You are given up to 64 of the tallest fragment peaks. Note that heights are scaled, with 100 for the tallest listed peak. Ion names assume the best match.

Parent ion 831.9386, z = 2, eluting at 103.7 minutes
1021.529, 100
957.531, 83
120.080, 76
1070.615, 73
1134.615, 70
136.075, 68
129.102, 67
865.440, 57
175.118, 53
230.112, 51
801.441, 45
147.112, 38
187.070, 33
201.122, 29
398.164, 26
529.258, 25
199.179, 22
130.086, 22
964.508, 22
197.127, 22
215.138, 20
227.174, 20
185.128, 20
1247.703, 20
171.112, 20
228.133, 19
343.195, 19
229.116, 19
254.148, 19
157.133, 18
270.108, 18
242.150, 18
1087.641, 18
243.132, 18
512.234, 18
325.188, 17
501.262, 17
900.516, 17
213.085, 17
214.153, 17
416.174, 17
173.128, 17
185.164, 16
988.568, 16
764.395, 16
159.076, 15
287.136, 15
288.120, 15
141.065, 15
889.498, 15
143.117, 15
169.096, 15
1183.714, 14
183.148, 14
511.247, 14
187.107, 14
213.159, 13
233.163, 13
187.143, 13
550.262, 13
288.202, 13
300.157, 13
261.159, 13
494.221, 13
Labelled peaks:
175.118: y1
288.202: y2
550.262: y4
764.395: y6
865.440: y7
964.508: y8
1021.529: y9
1134.615: y10
1247.703: y11
187.070: b2
288.120: b3
416.174: b4
529.258: b5
801.441: y7-CH4SO
900.516: y8-CH4SO
957.531: y9-CH4SO
1070.615: y10-CH4SO
270.108: b3-H2O
398.164: b4-H2O
511.247: b5-H2O
512.234: b5-NH3
159.076: a2
501.262: a5
325.188: internal TQI-H2O
343.195: internal TQI
Peptide: GETQILGVTTLN(deam)M(ox)LR 98%
Mods: deamidation on N12 and oxidation on M13
Chemical formula: C70H123N19O25S
Backbone bonds with an ion: 11 of 14
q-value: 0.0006
Observed mass: 1661.863 Da

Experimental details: The proteins underwent trypsin digestion. Fragmentation was carried out by HCD, with Q Exactive Plus as the instrument.